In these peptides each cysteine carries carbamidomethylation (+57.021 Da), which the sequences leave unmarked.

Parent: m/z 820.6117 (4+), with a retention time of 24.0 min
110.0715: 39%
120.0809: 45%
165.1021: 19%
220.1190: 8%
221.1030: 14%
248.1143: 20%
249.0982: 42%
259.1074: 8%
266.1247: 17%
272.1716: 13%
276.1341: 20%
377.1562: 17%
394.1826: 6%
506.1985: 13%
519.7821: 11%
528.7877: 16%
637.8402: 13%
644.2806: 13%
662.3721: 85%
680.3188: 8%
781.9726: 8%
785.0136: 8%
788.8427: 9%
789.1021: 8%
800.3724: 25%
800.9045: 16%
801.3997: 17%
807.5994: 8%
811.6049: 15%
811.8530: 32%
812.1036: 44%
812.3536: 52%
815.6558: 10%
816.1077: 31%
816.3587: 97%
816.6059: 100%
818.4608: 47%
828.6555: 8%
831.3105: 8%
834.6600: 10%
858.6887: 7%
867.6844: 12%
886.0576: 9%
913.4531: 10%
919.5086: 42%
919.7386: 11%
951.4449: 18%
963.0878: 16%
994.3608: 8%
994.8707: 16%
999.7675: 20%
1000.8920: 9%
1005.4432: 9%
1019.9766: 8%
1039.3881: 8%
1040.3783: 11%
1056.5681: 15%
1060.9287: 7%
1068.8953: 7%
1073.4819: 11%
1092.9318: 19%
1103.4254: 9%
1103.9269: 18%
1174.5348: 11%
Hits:
1) QHQETSACDSPHGEDGPGDFAHTGVPGHVPR	0.90
Calculated mass: 3278.4184 Da
Precursor mass error: -0.2 ppm
Bonds covered: 13 of 30
Source protein: Transforming acidic coiled-coil-containing protein 2 (TACC2, O95359)
Protein positions: 1599-1629
Taxon: Homo sapiens
Neutral mass: 3278.418 Da
Order not fixed by the main ion series: Q1-H2, S6-P11, G13-D15, G16-D19, F20-A21, G24-V25, P26-V29, P30-R31
Annotation:
| m/z | ion |
|---|---|
| 816.6059 | precursor-NH3++++ M+1 |
| 816.3587 | precursor-NH3++++ |
| 662.3721 | y6 |
| 818.4608 | y8 |
| 120.0809 | immonium F |
| 919.5086 | y9 |
| 249.0982 | b2-NH3 |
| 110.0715 | immonium H |
| 816.1077 | precursor-H2O++++ |
| 248.1143 | b2-H2O |
| 1103.9269 | b21-NH3++ |
| 951.4449 | y19++ |
| 801.3997 | y16++ M+1 |
| 266.1247 | b2 |
| 377.1562 | b3-NH3 |
| 994.8707 | b19-NH3++ |
| 800.9045 | y16++ |
| 528.7877 | y10++ |
| 1056.5681 | y10 |
| 272.1716 | y2 |
| 506.1985 | b4-NH3 |
| 637.8402 | y12++ |
| 919.7386 | y27+++ |
| 519.7821 | y10-H2O++ |
| 1040.3783 | b9-NH3 |
| 1103.4254 | b21-H2O++ |
| 1005.4432 | y29+++ |
| 886.0576 | y26+++ |
| 1039.3881 | b9-H2O |
| 831.3105 | b15-H2O++ |
| 1019.9766 | y20++ |
| 680.3188 | y20+++ |
| 394.1826 | b3 |
Further peaks fit a co-eluting peptide: FQGQTCEM(ox)CQTCLGVCAEHK, charge 3, m/z 820.67; its peaks: b2 276.1341, y5 644.2806, y7 800.3724, y8 913.4531, y9 1073.4819, y10 1174.5348

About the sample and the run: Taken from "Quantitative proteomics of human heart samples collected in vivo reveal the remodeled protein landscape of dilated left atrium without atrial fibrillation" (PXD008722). Organism of origin: Homo sapiens. Sample conditions: material: right atrium biopsy; clinical group: mitral valve regurgitation; fraction: 7. The sample was digested using trypsin. The fragmentation method was HCD, and the measurements were made on Q Exactive.